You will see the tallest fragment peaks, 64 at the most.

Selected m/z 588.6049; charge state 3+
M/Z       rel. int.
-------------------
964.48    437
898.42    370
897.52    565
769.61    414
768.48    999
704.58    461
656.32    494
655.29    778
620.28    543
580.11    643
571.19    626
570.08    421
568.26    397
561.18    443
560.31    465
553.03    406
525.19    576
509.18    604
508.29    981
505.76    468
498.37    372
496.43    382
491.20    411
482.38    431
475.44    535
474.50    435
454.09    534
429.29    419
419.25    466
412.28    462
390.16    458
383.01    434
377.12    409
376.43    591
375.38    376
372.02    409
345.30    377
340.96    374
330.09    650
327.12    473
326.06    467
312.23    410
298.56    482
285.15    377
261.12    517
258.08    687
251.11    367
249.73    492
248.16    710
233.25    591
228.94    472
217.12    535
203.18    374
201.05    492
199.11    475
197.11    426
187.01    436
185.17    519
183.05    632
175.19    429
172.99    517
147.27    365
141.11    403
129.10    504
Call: MLS[Phospho]PASSLELFMETK
Chance of being right: 75%
Other contenders: MLSPAS[Phospho]SLELFMETK (prob. 20%); MLSPASS[Phospho]LELFMETK (prob. 5%)
Protein: Transcription factor HIVEP2 (Hivep2, Q3UHF7) | Location: 1429-1443 | Organism: Mus musculus | Neutral mass: 1762.793 Da
Interpreted peaks (top candidate): 129.10 [y1-18]; 217.12 [a2]; 248.16 [y2]; 377.12 [y3]; 505.76 [y8(2+)]; 508.29 [y4]; 655.29 [y5]; 768.48 [y6]; 769.61 [y6 M+1]; 897.52 [y7]; 898.42 [y7 M+1]

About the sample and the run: Sample from Mus musculus. Instrument = Orbitrap Fusion Lumos. Fragment masses are of low resolution, good to about 0.5 m/z.